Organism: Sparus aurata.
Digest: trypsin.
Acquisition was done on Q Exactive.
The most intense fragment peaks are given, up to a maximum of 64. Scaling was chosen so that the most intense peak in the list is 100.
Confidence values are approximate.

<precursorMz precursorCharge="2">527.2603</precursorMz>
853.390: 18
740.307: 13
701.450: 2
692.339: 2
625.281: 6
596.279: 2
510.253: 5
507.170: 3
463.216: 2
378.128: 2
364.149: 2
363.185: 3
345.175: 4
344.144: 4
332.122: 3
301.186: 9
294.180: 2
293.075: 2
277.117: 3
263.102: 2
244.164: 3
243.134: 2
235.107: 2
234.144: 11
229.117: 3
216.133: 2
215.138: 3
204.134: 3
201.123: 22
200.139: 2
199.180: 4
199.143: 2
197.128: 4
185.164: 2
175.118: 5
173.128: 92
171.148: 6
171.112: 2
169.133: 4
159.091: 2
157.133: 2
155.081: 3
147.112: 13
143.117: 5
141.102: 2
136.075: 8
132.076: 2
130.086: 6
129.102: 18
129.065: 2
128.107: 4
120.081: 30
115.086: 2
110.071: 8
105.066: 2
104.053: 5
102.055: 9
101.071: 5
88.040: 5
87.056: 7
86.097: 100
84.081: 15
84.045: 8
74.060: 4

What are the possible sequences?
1) SIIDDFESK (99%)

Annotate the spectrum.
imm. L/I (86.10), a2 (173.13), imm. F (120.08), b2 (201.12), y7 (853.39), y1-18 (129.10), imm. K-17 (84.08), y1 (147.11), y6 (740.31), y2 (234.14), imm. E (102.06), imm. E-18 (84.05), y1-17 (130.09), y5 (625.28), imm. D (88.04), y4 (510.25), internal-IDD (344.14), y3-18 (345.18), internal-ID (229.12), y3 (363.19), internal-DDFE (507.17), internal-FE (277.12), internal-DF (263.10), internal-DDF (378.13), internal-DF-28 (235.11), y2-18 (216.13), internal-FES (364.15)

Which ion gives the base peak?
m/z 86.097 = imm. L/I; the immonium ion of leucine or isoleucine.